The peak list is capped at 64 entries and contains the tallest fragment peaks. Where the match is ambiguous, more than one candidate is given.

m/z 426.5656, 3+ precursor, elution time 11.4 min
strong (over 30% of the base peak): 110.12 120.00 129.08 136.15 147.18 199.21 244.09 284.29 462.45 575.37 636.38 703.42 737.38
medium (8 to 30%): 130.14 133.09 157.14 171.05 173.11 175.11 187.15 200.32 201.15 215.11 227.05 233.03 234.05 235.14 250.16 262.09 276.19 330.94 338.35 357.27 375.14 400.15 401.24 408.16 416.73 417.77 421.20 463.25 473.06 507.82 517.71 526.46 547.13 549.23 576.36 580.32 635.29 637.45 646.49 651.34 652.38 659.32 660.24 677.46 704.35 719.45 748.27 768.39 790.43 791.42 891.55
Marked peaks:
m/z 110.12: Imm-H
m/z 129.08: y1-H2O
m/z 147.18: y1
m/z 199.21: a2
m/z 284.29: y2
m/z 421.20: y3
m/z 526.46: y8^2
m/z 549.23: y4
m/z 677.46: y5
m/z 790.43: y6
m/z 791.42: y6 isotope
m/z 891.55: y7
Proposed sequence: LIC(cam)TIQQHHK
Reliability: 0.90
Other contenders: SRSSSLTLPSSR (prob. 0.05)
The fragments do not clearly separate these candidates.
Monoisotopic mass: 1276.6710 Da | Mass error: +3.1 ppm | Matched intensity: 25% | Bonds covered: 8 of 9 | Neutral mass: 1276.675 Da

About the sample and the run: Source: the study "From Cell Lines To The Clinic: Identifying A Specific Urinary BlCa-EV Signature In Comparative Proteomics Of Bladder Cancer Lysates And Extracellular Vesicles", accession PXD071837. Taxon: Homo sapiens. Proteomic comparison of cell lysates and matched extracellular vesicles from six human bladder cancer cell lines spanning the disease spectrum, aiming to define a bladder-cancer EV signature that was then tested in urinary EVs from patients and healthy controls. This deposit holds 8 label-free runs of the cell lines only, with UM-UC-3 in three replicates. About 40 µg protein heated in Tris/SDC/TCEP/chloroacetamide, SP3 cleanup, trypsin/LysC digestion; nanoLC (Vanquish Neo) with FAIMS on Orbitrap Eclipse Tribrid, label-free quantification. The protease used was trypsin. Mass spectrometer Orbitrap Eclipse, fragmentation HCD. The fragment scans are low resolution (about ±0.5 m/z).